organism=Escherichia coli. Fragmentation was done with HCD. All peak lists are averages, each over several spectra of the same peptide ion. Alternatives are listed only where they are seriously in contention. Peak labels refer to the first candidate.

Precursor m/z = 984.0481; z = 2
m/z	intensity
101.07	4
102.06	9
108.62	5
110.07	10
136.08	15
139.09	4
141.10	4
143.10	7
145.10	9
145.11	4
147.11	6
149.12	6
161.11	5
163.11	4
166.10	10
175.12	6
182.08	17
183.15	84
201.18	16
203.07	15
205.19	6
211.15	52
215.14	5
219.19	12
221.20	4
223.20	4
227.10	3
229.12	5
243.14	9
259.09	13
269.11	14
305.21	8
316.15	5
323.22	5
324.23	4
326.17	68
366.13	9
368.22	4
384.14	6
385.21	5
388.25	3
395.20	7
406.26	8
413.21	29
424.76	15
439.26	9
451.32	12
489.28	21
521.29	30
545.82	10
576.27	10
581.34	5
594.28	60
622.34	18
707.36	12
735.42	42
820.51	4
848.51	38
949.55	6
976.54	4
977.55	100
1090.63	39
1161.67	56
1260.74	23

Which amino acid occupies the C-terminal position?
Tyrosine, written Y.

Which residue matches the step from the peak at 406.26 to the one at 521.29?
The gap amounts to 115.03; the matching residue is aspartate (D) at residue mass 115.03.

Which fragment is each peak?
| m/z | ion |
|---|---|
| 182.08 | y1 |
| 269.11 | y2 |
| 384.14 | y3 |
| 594.28 | y5 |
| 707.36 | y6 |
| 406.26 | b1 |
| 521.29 | b2 |
| 622.34 | b3 |
| 735.42 | b4 |
| 848.51 | b5 |
| 977.55 | b6 |
| 1090.63 | b7 |
| 1161.67 | b8 |
| 1260.74 | b9 |
| 366.13 | y3-H2O |
| 576.27 | y5-H2O |
| 820.51 | a5 |
| 949.55 | a6 |
| 183.15 | internal LP-CO |
| 203.07 | internal DS |
| 211.15 | internal LP |
| 215.14 | internal TL |
| 229.12 | internal LD |
| 243.14 | internal LE |
| 316.15 | internal LDS |
| 324.23 | internal LPL |
| 326.17 | internal PLD |
| 413.21 | internal PLDS |
| 439.26 | internal LPLD |
| 102.06 | immonium E |
| 136.08 | immonium Y |
| 305.21 | cleaved tag |

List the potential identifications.
* [+304.2054]-TDTLLEIAVLPLDSY, 99%

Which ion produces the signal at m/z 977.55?
At m/z 977.55: b6, corresponding to the first 6 residues (TDTLLE), charge 1+.

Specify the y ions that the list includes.
y1, y2, y3, y5 and y6.

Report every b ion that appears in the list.
b1, b2, b3, b4, b5, b6, b7, b8 and b9.